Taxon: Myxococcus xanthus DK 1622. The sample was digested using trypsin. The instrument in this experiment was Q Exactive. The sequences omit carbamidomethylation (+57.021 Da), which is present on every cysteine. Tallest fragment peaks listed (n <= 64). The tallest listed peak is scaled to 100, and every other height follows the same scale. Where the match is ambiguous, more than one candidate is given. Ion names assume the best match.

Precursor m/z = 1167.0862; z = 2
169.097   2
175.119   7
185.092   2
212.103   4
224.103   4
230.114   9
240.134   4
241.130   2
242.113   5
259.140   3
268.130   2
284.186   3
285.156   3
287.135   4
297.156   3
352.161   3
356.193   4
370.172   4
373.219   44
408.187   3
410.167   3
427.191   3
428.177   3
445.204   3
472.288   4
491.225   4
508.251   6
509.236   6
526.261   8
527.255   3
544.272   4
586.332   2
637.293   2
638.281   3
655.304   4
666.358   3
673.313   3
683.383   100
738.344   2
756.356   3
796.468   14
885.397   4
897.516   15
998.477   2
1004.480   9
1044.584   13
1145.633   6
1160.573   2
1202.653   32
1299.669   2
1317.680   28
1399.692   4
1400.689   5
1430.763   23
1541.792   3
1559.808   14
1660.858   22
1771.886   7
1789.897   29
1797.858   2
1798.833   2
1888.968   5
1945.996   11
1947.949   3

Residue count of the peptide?
It has 22 residues.

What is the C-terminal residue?
Arginine, written R.

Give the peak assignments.
175.119 [y1], 373.219 [y3], 472.288 [y4], 586.332 [y5], 683.383 [y6], 796.468 [y7], 897.516 [y8], 1044.584 [y9], 1145.633 [y10], 1202.653 [y11], 1317.680 [y12], 1430.763 [y13], 1559.808 [y14], 1660.858 [y15], 1789.897 [y16], 1888.968 [y17], 1945.996 [y18], 445.204 [b5], 544.272 [b6], 673.313 [b7], 259.140 [y2-NH3], 356.193 [y3-NH3], 666.358 [y6-NH3], 1299.669 [y12-H2O], 1541.792 [y14-H2O], 1771.886 [y16-H2O], 242.113 [b3-H2O], 370.172 [b4-H2O], 427.191 [b5-H2O], 428.177 [b5-NH3], 526.261 [b6-H2O], 655.304 [b7-H2O], 756.356 [b8-H2O], 885.397 [b9-H2O], 998.477 [b10-H2O], 212.103 [int(PN)], 230.114 [int(TQ)], 285.156 [int(QGV)], 287.135 [int(TQG)]

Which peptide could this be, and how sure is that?
GTTQGVETELDGTFTLPNVPTR (prob. 0.99)

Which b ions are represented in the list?
b5, b6 and b7.

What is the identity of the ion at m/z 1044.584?
m/z 1044.584, ion y9, the last 9 residues (FTLPNVPTR), charge 1+.